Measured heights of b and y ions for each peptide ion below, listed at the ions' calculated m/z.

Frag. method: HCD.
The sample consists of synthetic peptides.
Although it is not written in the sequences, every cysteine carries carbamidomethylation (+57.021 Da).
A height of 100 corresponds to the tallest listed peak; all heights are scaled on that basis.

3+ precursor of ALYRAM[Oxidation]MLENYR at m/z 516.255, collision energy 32
175.119	6	y1
185.128	10	b2
252.650	1	b4^2+
288.169	1	b5^2+
338.182	3	y2
348.192	1	b3
361.686	5	b6^2+
427.207	1	b7^2+
452.225	12	y3
504.293	2	b4
575.330	2	b5
581.268	34	y4
600.287	6	y9^2+
605.291	1	b10^2+
681.818	100	y10^2+
694.352	13	y5
722.365	10	b6
738.360	14	y11^2+
825.392	10	y6
853.406	9	b7
966.490	1	b8
972.428	1	y7
1043.465	1	y8

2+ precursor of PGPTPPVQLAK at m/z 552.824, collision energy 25
147.113	10	y1
155.081	14	b2
218.150	6	y2
252.134	4	b3
331.234	3	y3
353.182	38	b4
376.737	34	y7^2+
427.261	2	y8^2+
450.235	3	b5
459.293	4	y4
475.787	100	y9^2+
504.298	21	y10^2+
547.287	5	b6
646.356	3	b7
655.414	7	y6
752.466	91	y7
774.414	4	b8
853.514	8	y8
887.499	3	b9
950.567	9	y9
958.536	5	b10
1007.588	18	y10

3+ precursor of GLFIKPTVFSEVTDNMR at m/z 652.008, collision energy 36
171.113	12	b2
175.119	26	y1
306.159	7	y2
318.181	47	b3
420.202	52	y3
431.265	8	b4
535.229	30	y4
559.360	2	b5
636.277	100	y5
735.345	56	y6
757.461	7	b7
762.380	3	y13^2+
856.529	24	b8
864.388	22	y7
951.420	34	y8
1003.598	4	b9
1090.630	3	b10
1098.488	11	y9
1197.557	2	y10
1219.672	4	b11
1395.657	8	y12

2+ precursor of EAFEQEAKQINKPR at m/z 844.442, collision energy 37
175.119	23	y1
201.087	90	b2
272.172	77	y2
348.155	29	b3
400.267	28	y3
477.198	13	b4
477.796	6	y8^2+
514.310	45	y4
605.257	8	b5
606.346	7	y10^2+
627.394	56	y5
670.868	6	y11^2+
734.299	6	b6
744.402	9	y12^2+
755.452	92	y6
779.920	7	y13^2+
883.547	71	y7
954.584	100	y8
1061.490	5	b9
1083.627	85	y9
1211.686	64	y10
1340.728	28	y11
1487.797	10	y12

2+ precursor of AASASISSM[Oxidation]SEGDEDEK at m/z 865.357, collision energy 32
143.081	25	b2
147.113	11	y1
230.114	34	b3
276.155	11	y2
388.183	20	b5
391.182	15	y3
520.225	15	y4
692.273	51	y6
821.316	13	y7
908.348	47	y8
1055.383	12	y9
1142.415	39	y10
1229.447	100	y11
1342.531	28	y12
1429.563	26	y13

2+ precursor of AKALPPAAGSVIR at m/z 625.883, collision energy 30
175.119	3	y1
200.139	10	b2
271.176	7	b3
384.261	16	b4
385.730	3	y8^2+
434.256	36	y9^2+
481.313	1	b5
531.325	1	y5
590.364	2	y12^2+
770.452	10	y8
867.505	100	y9
980.589	7	y10
1051.626	13	y11

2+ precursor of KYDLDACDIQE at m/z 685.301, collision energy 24
148.060	40	y1
276.119	90	y2
292.166	5	b2
353.674	4	b6^2+
389.203	7	y3
407.193	8	b3
433.689	4	b7^2+
491.203	36	b8^2+
504.230	3	y4
520.277	18	b4
547.745	17	b9^2+
611.774	17	b10^2+
635.304	21	b5
664.261	6	y5
706.341	22	b6
735.298	3	y6
850.325	1	y7
866.371	18	b7
981.398	92	b8
1094.482	100	b9
1222.541	23	b10

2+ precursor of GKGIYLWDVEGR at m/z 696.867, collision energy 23
175.119	3	y1
186.124	36	b2
232.140	17	y2
243.145	8	b3
356.229	40	b4
361.183	7	y3
460.251	20	y4
519.293	19	b5
575.278	20	y5
632.377	28	b6
761.358	62	y6
818.456	10	b7
874.442	43	y7
933.483	12	b8
1032.551	2	b9
1037.505	100	y8
1150.589	9	y9
1161.594	9	b10
1207.611	57	y10

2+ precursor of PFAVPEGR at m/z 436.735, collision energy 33
175.119	7	y1
229.622	2	y4^2+
232.140	26	y2
245.128	42	b2
279.156	1	y5^2+
316.166	60	b3
361.183	2	y3
415.234	5	b4
458.236	86	y4
557.304	24	y5
628.341	100	y6
775.410	63	y7

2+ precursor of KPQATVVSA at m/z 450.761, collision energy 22
177.087	86	y2
226.155	1	b2
276.155	7	y3
313.187	1	b6^2+
354.214	1	b3
362.721	8	b7^2+
375.224	1	y4
406.237	21	b8^2+
425.251	1	b4
476.271	1	y5
526.298	2	b5
547.309	1	y6
625.367	38	b6
675.367	1	y7
724.435	100	b7
811.467	12	b8

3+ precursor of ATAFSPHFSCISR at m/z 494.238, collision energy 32
173.092	31	b2
175.119	8	y1
244.129	1	b3
262.151	4	y2
375.235	3	y3
453.716	91	y7^2+
502.243	100	y8^2+
535.266	6	y4
545.759	25	y9^2+
610.282	10	b11^2+
619.293	25	y10^2+
622.298	35	y5
654.811	37	y11^2+
705.335	10	y12^2+
769.366	62	y6
906.425	19	y7
1003.478	27	y8
1090.510	9	y9
1237.578	1	y10